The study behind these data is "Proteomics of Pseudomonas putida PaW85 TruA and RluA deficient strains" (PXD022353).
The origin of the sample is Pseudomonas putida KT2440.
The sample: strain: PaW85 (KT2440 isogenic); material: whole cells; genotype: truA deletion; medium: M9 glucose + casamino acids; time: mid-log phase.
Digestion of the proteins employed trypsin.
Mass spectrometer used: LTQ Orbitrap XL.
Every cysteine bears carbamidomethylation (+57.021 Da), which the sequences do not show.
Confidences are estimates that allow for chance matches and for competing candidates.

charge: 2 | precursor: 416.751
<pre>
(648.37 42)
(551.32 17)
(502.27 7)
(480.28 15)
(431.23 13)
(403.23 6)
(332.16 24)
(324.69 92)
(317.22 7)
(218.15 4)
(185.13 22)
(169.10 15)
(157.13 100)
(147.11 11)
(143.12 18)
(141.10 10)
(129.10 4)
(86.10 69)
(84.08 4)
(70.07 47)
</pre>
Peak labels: y1 +K = 147.11 | y2 +A = 218.15 | y3 +V = 317.22 | y4 +Y = 480.28 | y5 +A = 551.32 | y6 +P = 648.37 | y6^2 = 324.69 | b2 +AL = 185.13 | y1-H2O = 129.10 | a2 = 157.13 | int. PA-CO = 141.10 | int. PA = 169.10 | int. PAY = 332.16 | int. PAYV = 431.23 | int. PAYVA = 502.27 | immonium P = 70.07 | immonium K-NH3 = 84.08 | immonium L/I = 86.10
Best hit: ALPAYVAK
Conf.: 0.99
Theoretical neutral mass: 831.4854 Da | Explained intensity: 96% | Cleavages seen: 6 of 7 | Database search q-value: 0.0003 | Observed mass: 831.487 Da | Stretches of unproven order: A1-L2